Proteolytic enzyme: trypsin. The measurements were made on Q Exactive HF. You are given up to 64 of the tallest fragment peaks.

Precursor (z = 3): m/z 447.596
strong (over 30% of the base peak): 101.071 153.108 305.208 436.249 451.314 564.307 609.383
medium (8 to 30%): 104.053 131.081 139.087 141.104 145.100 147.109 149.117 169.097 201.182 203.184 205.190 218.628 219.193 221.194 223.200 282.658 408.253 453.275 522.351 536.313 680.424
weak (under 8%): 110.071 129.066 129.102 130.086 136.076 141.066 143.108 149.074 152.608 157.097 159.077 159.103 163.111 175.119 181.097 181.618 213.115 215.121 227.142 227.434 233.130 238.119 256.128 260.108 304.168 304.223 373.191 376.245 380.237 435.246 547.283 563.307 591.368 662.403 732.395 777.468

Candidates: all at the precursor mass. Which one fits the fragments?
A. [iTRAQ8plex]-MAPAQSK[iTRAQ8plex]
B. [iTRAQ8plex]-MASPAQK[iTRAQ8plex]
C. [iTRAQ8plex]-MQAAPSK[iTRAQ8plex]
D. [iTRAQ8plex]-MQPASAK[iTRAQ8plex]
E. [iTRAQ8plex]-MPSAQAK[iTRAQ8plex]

Option D: [iTRAQ8plex]-MQPASAK[iTRAQ8plex]. The counts of b and y ions that match are 3 for A, 3 for B, 5 for C, 8 for D and 4 for E.

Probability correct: 0.99
What each peak is: 436.249 b1, 564.307 b2, 101.071 Q immonium, 451.314 y1, 305.208 intact tag, 609.383 y3, 104.053 M immonium, 169.097 PA internal, 522.351 y2, 536.313 a2, 408.253 a1, 131.081 AS-CO internal, 680.424 y4, 238.119 PAS-H2O internal, 256.128 PAS internal, 159.077 AS internal, 777.468 y5, 547.283 b2-NH3, 591.368 y3-H2O, 662.403 y4-H2O, 380.237 y5-H2O^2+, 732.395 b4, 141.066 AS-H2O internal